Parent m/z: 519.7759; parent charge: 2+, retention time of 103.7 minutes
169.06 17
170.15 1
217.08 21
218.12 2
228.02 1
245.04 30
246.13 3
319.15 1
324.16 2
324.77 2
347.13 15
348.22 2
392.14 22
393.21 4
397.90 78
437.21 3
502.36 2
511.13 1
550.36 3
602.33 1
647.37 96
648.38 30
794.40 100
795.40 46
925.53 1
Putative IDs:
1) LMFPIFDR, probability 99%
Modifications: none
Elemental formula: C50H75N11O11S
Theoretical neutral mass: 1037.5368 Da
Precursor error: +0.4 ppm
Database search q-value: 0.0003
Ions assigned: y6 = 794.40, y5 = 647.37, y6²⁺ = 397.90, y6 13C = 795.40, b2 = 245.04, y5 13C = 648.38, b3 = 392.14, a2 = 217.08, b3 13C = 393.21, y3 = 437.21, y4 = 550.36, y5²⁺ = 324.16, b5 = 602.33

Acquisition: The sample was digested using trypsin. Instrument: LTQ Orbitrap, CID. Expect fragment mass errors of up to 0.5 m/z.